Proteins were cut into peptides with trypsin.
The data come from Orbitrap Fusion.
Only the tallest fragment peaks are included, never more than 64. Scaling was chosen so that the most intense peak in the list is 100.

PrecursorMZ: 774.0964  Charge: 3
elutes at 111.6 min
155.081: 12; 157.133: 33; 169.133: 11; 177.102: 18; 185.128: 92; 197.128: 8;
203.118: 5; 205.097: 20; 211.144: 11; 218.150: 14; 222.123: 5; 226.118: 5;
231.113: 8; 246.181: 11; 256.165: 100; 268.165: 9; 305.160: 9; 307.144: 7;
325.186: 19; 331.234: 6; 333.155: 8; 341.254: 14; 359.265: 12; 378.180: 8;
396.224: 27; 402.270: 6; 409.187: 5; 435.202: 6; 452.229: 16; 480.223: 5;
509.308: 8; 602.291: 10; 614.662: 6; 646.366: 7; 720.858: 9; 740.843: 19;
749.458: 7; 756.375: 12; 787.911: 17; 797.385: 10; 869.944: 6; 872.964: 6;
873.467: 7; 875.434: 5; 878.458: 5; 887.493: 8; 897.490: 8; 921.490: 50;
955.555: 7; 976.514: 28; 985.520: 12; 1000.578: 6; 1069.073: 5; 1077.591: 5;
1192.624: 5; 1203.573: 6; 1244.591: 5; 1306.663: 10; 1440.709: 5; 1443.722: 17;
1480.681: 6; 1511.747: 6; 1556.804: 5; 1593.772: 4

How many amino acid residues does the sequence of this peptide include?
A total of 21 residues.

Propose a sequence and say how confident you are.
LAALPVQAIHNDVNDYNILVK
Confidence: 0.99

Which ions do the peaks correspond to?
  157.133 a2
  185.128 b2
  246.181 y2
  256.165 b3
  325.186 int. PVQ
  341.254 y3-18
  359.265 y3
  396.224 int. PVQA
  480.223 int. IHND
  509.308 int. PVQAI
  646.366 int. PVQAIH
  749.458 y6
  869.944 y15-17(2+)
  878.458 y15(2+)
  976.514 y17(2+)
  1077.591 y9
  1192.624 y10
  1306.663 y11
  1443.722 y12
  1556.804 y13

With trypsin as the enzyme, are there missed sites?
None were missed.

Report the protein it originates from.
M23/M37 peptidase/aminotransferase, class III (SPO0791, Q5LVB1, Ruegeria pomeroyi), residues 187 to 207.

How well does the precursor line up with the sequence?
The calculated m/z comes out at 774.0935, for an error of +3.7 ppm.

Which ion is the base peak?
The signal at m/z 256.165 corresponds to b3, namely the first 3 residues (LAA), charge 1+.